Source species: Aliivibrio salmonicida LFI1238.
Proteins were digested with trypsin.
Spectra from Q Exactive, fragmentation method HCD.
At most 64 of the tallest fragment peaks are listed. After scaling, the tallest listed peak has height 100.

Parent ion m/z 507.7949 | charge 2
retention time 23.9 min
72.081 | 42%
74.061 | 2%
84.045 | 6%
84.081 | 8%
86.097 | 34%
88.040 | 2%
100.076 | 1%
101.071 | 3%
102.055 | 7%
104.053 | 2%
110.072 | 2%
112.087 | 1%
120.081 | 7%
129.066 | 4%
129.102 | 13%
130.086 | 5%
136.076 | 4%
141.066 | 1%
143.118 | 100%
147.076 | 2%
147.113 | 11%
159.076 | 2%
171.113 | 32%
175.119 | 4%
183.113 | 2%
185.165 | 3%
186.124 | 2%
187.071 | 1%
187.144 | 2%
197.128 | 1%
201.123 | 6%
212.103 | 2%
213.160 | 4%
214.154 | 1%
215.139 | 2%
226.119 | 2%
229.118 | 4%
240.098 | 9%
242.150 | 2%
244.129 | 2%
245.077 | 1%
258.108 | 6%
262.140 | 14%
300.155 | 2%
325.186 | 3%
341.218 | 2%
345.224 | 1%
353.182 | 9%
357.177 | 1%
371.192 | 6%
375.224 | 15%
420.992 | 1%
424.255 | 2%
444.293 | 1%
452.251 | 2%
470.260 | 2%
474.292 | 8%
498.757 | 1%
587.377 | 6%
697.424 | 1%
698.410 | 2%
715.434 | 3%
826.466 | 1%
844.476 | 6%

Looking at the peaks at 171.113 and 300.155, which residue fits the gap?
A residue mass of 129.043, that of glutamate (E), matches the observed gap of 129.042.

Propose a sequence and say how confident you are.
  AVEQLVLDK | 0.99

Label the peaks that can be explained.
72.081 immonium V
84.045 immonium E-H2O
84.081 immonium K-NH3
86.097 immonium L/I
88.040 immonium D
101.071 immonium Q
102.055 immonium E
129.102 y1-H2O
130.086 y1-NH3
143.118 a2
147.113 y1
171.113 b2
185.165 LV-CO internal
201.123 VE-CO internal
213.160 LV internal
214.154 QL-CO internal
229.118 VE internal
240.098 EQ-H2O internal
242.150 QL internal
244.129 y2-H2O
258.108 EQ internal
262.140 y2
300.155 b3
341.218 QLV internal
353.182 EQL-H2O internal
357.177 VEQ internal
371.192 EQL internal
375.224 y3
470.260 VEQL internal
474.292 y4
587.377 y5
697.424 y6-H2O
698.410 y6-NH3
715.434 y6
826.466 y7-H2O
844.476 y7

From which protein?
Argininosuccinate synthase (argG, B6EMN8), residues 292 to 300.

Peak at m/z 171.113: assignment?
Peak m/z 171.113 -> b2: the first 2 residues (AV), charge 1+.

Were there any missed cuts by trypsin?
Count: 0.